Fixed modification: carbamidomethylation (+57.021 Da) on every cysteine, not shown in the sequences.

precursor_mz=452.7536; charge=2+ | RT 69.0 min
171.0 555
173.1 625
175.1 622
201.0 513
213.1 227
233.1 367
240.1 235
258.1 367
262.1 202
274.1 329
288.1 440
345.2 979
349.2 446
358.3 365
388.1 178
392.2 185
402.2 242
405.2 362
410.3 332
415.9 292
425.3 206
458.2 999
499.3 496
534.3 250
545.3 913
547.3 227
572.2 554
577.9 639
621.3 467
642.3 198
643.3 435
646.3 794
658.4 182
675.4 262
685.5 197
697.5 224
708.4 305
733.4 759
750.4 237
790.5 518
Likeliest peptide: GPEYALVR
Estimated probability: 98%
Modified residues: none; Molecular formula: C41H65N11O12; Matched intensity: 16%; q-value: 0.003; Order not shown by the fragments: G1-P2, A5-L6
Assignments: 458.2 (y4), 175.1 (y1), 621.3 (y5), 274.1 (y2), 750.4 (y6)

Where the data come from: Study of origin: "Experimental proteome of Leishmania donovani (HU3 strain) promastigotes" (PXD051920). The sample derives from Leishmania donovani. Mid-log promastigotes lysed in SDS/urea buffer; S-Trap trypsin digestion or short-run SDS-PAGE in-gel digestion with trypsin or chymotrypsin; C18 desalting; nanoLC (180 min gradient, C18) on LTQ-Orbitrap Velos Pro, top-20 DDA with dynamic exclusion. The sample: strain: HU3; material: promastigote cells; time: mid-logarithmic growth phase; medium: RPMI with 10% fetal bovine serum and hemin. Protease used: trypsin. MS used: LTQ Orbitrap Velos. Fragment m/z values are accurate only to about 0.5.